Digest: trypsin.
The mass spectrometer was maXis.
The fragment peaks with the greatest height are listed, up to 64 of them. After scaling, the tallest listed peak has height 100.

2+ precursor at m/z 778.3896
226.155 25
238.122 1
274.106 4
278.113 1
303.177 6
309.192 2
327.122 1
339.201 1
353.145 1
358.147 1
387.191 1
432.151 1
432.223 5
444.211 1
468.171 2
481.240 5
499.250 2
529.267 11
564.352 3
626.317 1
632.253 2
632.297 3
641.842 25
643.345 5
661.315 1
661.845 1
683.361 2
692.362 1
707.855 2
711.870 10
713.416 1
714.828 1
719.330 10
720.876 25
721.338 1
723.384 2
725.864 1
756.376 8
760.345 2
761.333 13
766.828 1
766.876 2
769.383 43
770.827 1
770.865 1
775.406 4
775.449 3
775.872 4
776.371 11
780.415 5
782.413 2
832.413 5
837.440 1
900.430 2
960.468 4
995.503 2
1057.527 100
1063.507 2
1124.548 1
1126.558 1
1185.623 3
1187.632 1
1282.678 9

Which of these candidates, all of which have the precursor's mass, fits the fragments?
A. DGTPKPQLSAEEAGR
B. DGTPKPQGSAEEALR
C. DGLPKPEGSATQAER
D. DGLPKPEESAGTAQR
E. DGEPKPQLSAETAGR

Selected: A, DGTPKPQLSAEEAGR.

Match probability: 0.99
Ions assigned: PK internal 226.16; b3 274.11; y3 303.18; PQL internal 339.20; b4-H2O 353.15; y4 432.22; b5-H2O 481.24; b5 499.25; y10^2+ 529.27; PKPQL internal 564.35; PQLSAE internal 626.32; y6 632.30; y12^2+ 641.84; y13-H2O^2+ 683.36; y13^2+ 692.36; y14-H2O^2+ 711.87; y7 719.33; y14^2+ 720.88; precursor-H2O^2+ 769.38; y8 832.41; b8 837.44; y9 960.47; b10 995.50; y10 1057.53; b11 1124.55; y11 1185.62; y12 1282.68